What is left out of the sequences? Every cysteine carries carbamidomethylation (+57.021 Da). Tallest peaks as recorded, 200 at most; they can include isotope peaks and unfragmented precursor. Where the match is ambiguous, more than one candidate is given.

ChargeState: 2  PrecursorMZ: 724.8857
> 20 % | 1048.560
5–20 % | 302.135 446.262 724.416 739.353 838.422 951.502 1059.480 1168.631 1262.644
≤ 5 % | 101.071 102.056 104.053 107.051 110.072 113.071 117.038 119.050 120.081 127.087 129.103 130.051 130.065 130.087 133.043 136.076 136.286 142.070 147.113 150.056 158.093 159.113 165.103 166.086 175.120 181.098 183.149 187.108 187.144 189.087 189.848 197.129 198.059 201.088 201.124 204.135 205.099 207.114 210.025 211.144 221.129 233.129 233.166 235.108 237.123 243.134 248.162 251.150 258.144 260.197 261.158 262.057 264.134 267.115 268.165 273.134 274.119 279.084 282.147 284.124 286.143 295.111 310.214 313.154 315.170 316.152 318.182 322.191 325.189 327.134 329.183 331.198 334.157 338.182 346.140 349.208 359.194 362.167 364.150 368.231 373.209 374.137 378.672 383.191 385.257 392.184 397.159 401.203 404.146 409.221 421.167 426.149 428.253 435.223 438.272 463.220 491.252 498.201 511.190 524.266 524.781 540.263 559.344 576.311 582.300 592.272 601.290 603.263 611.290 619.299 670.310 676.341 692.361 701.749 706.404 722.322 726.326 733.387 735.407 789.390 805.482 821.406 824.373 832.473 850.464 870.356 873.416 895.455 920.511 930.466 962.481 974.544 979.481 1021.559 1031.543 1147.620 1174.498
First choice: SVDVPLVQSWYR (0.99)
Modified residues: none
Monoisotopic mass: 1447.7460 Da
Error: +7.5 ppm
Share of listed intensity explained: 57%
Protein: Pre-mRNA processing splicing factor PRP8 (BN1205_023800, B6KJP5)
Position in protein: 623-634
Labelled peaks:
  175.120 y1
  338.182 y2
  524.266 y3
  611.290 y4
  739.353 y5
  838.422 y6
  951.502 y7
  1048.560 y8
  524.781 y8^2
  1147.620 y9
  1262.644 y10
  187.108 b2
  302.135 b3
  401.203 b4
  158.093 y1-17
  722.322 y5-17
  821.406 y6-17
  1031.543 y8-17
  284.124 b3-18
  383.191 b4-18
  159.113 a2
  373.209 a4
  183.149 internal-PL-28
  197.129 internal-VP
  211.144 internal-PL
  274.119 internal-SW
  310.214 internal-VPL
  428.253 internal-LVQS
  438.272 internal-PLVQ
  101.071 imm. Q
  136.076 imm. Y

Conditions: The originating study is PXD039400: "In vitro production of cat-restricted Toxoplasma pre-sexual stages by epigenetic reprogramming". Species listed for the study: Homo sapiens and Toxoplasma gondii RH. The sample: strain: RH AP2XII-1 mAID / AP2XI-2 mAID; material: infected human foreskin fibroblast cells; genotype: AP2XII-1 and AP2XI-2 conditional double knockdown (auxin-inducible degron); treatment: indole-3-acetic acid (AP2 depletion); time: 48 h; medium: DMEM with 10% fetal bovine serum. Protease for the digest: trypsin. Mass spectrometer used: Q Exactive HF.